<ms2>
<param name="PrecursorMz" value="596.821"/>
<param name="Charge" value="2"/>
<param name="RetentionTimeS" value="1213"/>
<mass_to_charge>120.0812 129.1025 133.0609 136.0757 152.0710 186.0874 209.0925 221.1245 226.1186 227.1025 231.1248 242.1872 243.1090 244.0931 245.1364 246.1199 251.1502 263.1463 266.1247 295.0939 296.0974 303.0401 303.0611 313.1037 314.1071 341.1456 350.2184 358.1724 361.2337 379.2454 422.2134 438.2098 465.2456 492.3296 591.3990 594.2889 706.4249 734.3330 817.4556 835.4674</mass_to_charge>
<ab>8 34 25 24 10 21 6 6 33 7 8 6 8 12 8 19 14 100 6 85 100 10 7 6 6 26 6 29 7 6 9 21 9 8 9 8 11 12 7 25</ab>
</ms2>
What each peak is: 133.0609 [y1] | 358.1724 [y3] | 242.1872 [b2] | 379.2454 [b3] | 492.3296 [b4] | 591.3990 [b5] | 706.4249 [b6] | 835.4674 [b7] | 243.1090 [y2-H2O] | 244.0931 [y2-NH3] | 341.1456 [y3-NH3] | 361.2337 [b3-H2O] | 817.4556 [b7-H2O] | 350.2184 [internal HLV] | 465.2456 [internal HLVD]
Sequence: LKHLVDEPQN [very high]
Molecular formula: C52H85N15O17; Monoisotopic mass: 1191.6248 Da; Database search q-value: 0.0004; Observed mass: 1191.627 Da; Termini: one end was not made by the enzyme

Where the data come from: Source species: Homo sapiens. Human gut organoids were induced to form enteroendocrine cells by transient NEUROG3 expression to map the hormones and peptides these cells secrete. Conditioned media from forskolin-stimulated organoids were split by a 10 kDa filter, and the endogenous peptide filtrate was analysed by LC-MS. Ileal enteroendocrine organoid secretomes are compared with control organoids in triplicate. Conditions of this sample: material: organoid conditioned medium; treatment: forskolin; dose: 10 µM; time: 24 h secretion after 5 days differentiation; extract: 10 kDa filtrate, endogenous peptides. Proteins were digested with trypsin. MS instrument: Q Exactive HF | fragmentation: HCD.